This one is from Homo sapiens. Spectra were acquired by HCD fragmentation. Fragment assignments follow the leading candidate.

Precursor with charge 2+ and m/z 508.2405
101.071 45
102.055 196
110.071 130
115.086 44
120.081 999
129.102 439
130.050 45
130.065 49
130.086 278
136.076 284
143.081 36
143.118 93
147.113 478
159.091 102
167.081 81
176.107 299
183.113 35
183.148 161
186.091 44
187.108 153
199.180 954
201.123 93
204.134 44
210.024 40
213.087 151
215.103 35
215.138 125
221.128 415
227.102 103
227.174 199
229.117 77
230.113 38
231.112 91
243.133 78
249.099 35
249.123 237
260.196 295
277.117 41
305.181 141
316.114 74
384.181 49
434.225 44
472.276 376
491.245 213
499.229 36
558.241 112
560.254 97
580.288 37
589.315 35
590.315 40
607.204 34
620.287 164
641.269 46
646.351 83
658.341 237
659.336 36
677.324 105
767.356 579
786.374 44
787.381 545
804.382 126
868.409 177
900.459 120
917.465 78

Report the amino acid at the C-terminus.
Residue: lysine (K).

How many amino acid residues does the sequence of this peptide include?
A total of 9 residues.

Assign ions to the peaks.
120.081 (F immonium); 767.356 (y7); 147.113 (y1); 129.102 (y1-H2O); 221.128 (a2); 130.086 (y1-NH3); 249.123 (b2); 491.245 (y5); 102.055 (E immonium); 868.409 (y8); 620.287 (y6); 187.108 (y2-NH3); 305.181 (y3); 231.112 (b2-H2O); 316.114 (int(EGE)); 384.181 (y7++); 204.134 (y2); 434.225 (y4); 499.229 (prec-H2O++)

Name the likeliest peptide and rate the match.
{"FTFEGETGK": "very strong"}

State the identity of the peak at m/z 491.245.
The m/z 491.245 peak is y5, meaning the last 5 residues (GETGK), charge 1+.

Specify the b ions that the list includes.
b2.

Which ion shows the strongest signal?
Peak m/z 120.081 -> F immonium: the immonium ion of phenylalanine.